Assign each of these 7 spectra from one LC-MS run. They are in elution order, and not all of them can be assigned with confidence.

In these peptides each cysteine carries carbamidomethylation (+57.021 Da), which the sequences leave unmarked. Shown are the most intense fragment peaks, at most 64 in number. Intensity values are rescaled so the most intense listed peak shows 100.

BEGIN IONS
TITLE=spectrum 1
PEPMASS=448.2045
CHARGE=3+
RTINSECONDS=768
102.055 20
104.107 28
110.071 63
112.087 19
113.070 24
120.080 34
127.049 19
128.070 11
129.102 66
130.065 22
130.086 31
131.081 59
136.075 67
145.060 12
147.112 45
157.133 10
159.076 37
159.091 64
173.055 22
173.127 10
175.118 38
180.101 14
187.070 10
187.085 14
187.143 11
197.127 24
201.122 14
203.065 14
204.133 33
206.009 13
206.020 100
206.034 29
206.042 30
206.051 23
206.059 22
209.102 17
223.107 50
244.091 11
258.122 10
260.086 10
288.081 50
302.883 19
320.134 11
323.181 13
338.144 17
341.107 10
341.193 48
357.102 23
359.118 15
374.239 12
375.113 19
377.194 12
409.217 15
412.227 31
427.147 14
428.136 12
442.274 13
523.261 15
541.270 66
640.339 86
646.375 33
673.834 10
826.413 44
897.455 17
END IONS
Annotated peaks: nothing assigned
Peptide call: unknown

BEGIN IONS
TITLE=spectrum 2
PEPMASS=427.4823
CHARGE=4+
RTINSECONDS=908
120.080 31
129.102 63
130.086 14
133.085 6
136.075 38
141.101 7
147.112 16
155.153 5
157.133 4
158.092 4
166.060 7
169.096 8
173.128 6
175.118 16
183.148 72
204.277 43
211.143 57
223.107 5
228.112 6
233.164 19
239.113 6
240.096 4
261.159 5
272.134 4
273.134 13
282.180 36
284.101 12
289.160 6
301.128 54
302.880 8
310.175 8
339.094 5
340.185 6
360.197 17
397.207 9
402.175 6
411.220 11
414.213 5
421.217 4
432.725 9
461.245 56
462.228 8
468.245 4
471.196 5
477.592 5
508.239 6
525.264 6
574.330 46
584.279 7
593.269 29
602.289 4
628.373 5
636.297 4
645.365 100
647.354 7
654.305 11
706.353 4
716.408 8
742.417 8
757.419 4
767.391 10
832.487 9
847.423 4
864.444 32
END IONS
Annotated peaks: [(129.102, "y1-H2O"), (136.075, "imm(Y)"), (864.444, "y7"), (147.112, "y1"), (130.086, "y1-NH3"), (654.305, "y5"), (767.391, "y6"), (432.725, "y7 2+"), (397.207, "y3"), (310.175, "y2"), (647.354, "y11 2+"), (584.279, "b5-H2O"), (508.239, "y4-NH3"), (525.264, "y4"), (414.213, "b3"), (477.592, "y12 3+"), (602.289, "b5"), (636.297, "y5-H2O"), (847.423, "y7-NH3")]
Peptide call: IYHTSIKPLEQSYK
Assignment confidence: near certain, 99%
Other contenders: n/a
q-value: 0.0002

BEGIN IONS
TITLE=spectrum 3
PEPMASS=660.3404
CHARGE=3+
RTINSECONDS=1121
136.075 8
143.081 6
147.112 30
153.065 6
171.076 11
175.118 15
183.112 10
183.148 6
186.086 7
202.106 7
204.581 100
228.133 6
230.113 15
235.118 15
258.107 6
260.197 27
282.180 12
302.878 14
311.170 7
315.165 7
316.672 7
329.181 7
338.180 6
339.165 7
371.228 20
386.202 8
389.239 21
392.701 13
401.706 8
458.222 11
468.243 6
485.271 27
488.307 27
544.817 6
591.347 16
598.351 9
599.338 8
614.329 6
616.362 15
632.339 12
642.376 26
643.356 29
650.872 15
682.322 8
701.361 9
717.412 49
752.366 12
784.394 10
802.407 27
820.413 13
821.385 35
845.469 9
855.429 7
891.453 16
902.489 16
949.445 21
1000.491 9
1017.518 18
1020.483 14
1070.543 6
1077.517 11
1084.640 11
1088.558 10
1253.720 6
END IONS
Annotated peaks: [(717.412, "y6"), (147.112, "y1"), (485.271, "b4"), (260.197, "y2"), (802.407, "b7-H2O"), (488.307, "y4"), (389.239, "y3"), (371.228, "y3-H2O"), (1017.518, "y9"), (891.453, "b8"), (902.489, "y8"), (616.362, "y5"), (230.113, "internal QT"), (820.413, "b7"), (632.339, "b5"), (458.222, "internal TQVE"), (1077.517, "b10"), (1088.558, "y10"), (1000.491, "y9-NH3"), (598.351, "y5-H2O"), (701.361, "b6-H2O"), (845.469, "y7"), (599.338, "y5-NH3"), (386.202, "b3"), (682.322, "b13 2+"), (401.706, "b7-H2O 2+"), (186.086, "internal GQ"), (316.672, "b5 2+"), (311.170, "internal TQV-H2O"), (329.181, "internal TQV"), (315.165, "internal SQV"), (614.329, "b5-H2O"), (228.133, "internal QV"), (258.107, "internal AAD"), (143.081, "internal AA"), (468.243, "b4-NH3"), (1070.543, "y10-H2O")]
Peptide call: [+42.0106]-KSQVFSTAADGQTQVEIK
Assignment confidence: near certain, 99%
Other contenders: n/a

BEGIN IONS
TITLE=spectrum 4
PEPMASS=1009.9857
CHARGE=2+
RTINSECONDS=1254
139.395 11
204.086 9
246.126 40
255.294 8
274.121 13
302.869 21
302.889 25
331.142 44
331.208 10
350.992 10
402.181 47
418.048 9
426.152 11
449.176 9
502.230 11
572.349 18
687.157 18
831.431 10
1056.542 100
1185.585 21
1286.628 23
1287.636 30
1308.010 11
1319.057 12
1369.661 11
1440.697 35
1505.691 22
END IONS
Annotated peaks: [(1056.542, "y11"), (402.181, "b4"), (331.142, "b3"), (246.126, "a2"), (1440.697, "y15-CH4SO"), (1287.636, "y13 iso1"), (1286.628, "y13"), (1185.585, "y12"), (572.349, "y5"), (274.121, "b2"), (1369.661, "y14-CH4SO"), (331.208, "y3"), (831.431, "y8")]
Peptide call: CIGAIAM[+15.9949]TEPGAGSDLQGVR
Assignment confidence: very likely, 90%
Other contenders: n/a
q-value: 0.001

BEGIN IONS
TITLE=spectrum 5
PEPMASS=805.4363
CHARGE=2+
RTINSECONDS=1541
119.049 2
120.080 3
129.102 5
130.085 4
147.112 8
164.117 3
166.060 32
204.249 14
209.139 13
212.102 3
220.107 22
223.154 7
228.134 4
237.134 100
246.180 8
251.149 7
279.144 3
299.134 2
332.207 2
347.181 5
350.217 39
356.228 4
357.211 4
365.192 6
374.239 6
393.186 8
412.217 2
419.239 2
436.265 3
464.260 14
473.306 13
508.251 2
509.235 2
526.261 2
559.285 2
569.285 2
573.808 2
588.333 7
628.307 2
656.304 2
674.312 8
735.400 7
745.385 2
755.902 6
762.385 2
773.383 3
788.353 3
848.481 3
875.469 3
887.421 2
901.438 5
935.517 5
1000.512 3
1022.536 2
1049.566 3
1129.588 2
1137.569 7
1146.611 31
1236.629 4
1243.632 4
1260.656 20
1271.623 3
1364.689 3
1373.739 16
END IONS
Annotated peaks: [(237.134, "b2"), (350.217, "b3"), (1146.611, "y10"), (1260.656, "y11"), (1373.739, "y12"), (464.260, "b4"), (473.306, "y4"), (209.139, "a2"), (246.180, "y2"), (147.112, "y1"), (674.312, "internal PNSLFD"), (588.333, "y5"), (1137.569, "b10"), (735.400, "y6"), (251.149, "internal HI"), (223.154, "internal HI-CO"), (374.239, "y3"), (365.192, "internal HIN"), (755.902, "y13 2+"), (129.102, "y1-H2O"), (935.517, "y8"), (130.085, "y1-NH3"), (228.134, "internal IN"), (356.228, "y3-H2O"), (357.211, "y3-NH3"), (1243.632, "y11-NH3"), (1236.629, "b11"), (875.469, "b8"), (1049.566, "y9"), (120.080, "imm(F)"), (212.102, "internal NP"), (436.265, "a4"), (848.481, "y7"), (1364.689, "b12"), (1129.588, "y10-NH3"), (569.285, "b10 2+"), (762.385, "b7"), (573.808, "y10 2+"), (1022.536, "b9"), (559.285, "internal PNSLF"), (332.207, "b3-H2O"), (299.134, "internal PNS"), (412.217, "internal PNSL")]
Peptide call: VHINPNSLFDVQVK
Assignment confidence: near certain, 99%
Other contenders: n/a
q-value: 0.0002

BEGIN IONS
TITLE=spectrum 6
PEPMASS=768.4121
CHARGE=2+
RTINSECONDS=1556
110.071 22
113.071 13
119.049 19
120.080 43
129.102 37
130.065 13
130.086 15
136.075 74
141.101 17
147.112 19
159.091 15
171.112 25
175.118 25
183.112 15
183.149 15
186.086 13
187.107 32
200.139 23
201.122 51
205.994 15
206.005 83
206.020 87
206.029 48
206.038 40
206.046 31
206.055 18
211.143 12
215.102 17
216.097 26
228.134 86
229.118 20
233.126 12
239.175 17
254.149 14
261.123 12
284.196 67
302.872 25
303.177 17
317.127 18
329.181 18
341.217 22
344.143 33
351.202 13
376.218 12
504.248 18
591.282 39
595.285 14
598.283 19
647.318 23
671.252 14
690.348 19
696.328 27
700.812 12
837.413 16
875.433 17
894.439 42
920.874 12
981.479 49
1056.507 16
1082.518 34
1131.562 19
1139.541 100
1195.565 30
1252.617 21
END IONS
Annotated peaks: [(1139.541, "y11"), (284.196, "b3"), (981.479, "y9"), (120.080, "imm(F)"), (894.439, "y8"), (591.282, "y5"), (1082.518, "y10"), (171.112, "b2"), (175.118, "y1"), (341.217, "internal GLLG"), (1252.617, "y12"), (690.348, "y6"), (504.248, "y4"), (303.177, "y2"), (837.413, "y7")]
Peptide call: LGLLGTSGFVSSNQR
Assignment confidence: near certain, 99%
Other contenders: n/a
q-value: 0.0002

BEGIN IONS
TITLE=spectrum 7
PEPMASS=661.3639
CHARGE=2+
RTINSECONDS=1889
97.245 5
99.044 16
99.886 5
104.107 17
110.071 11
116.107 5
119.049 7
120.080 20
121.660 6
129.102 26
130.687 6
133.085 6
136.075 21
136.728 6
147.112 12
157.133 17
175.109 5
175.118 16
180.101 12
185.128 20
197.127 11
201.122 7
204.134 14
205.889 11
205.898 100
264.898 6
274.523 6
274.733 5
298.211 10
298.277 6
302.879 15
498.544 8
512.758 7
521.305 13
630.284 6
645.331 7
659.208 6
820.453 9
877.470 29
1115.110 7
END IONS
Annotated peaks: [(877.470, "y9"), (129.102, "y1-H2O"), (120.080, "imm(F)"), (185.128, "b2"), (157.133, "a2"), (204.134, "y2"), (521.305, "y5"), (147.112, "y1"), (298.211, "b3"), (820.453, "y8"), (512.758, "y10 2+")]
Peptide call: LALM[+15.9949]GGLEGFLGK
Assignment confidence: very likely, 90%
Other contenders: n/a
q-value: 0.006

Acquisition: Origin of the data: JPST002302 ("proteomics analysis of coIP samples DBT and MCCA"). Sampled organism(s): Mus musculus. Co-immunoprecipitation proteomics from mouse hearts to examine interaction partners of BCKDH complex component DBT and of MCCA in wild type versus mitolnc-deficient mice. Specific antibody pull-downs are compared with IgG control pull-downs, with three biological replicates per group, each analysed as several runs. Sample conditions: genotype: wild type; treatment: anti-DBT antibody pull-down. The proteins were cleaved with trypsin. Precursors were fragmented using HCD; instrument: Q Exactive.